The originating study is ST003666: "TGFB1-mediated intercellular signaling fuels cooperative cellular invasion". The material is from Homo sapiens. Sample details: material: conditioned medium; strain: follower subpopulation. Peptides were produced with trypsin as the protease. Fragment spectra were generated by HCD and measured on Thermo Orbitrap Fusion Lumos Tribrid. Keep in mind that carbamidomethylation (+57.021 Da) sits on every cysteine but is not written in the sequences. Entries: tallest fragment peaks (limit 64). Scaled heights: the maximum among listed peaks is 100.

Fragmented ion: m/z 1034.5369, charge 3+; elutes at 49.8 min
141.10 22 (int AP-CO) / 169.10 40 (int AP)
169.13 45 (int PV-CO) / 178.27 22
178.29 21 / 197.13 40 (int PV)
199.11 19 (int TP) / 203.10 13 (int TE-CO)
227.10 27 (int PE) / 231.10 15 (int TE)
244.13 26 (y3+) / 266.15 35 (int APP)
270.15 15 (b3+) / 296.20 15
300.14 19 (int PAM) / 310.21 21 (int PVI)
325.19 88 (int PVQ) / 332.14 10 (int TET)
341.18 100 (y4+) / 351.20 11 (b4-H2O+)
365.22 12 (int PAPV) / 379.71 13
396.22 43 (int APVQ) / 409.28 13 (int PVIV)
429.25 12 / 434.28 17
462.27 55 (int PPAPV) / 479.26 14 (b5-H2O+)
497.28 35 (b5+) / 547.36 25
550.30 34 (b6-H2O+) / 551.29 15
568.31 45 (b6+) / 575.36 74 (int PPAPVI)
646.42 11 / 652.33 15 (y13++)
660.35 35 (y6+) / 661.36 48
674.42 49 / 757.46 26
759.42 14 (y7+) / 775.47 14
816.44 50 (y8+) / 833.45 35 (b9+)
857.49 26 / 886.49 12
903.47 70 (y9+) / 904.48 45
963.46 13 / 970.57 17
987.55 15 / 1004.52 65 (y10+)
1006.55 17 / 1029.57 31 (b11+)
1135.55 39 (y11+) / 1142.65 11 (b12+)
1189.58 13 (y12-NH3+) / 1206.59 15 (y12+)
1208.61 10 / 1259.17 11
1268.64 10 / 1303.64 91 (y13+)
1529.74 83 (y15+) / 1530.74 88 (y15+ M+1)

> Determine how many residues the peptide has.
It has 31 residues.

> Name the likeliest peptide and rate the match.
TAPVQAPPAPVIVTETPEPAMTSGVYRPPGA 99%

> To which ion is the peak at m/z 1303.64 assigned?
m/z: 1303.64 | Ion: y13+ | Description: the last 13 residues (PAMTSGVYRPPGA), charge 1+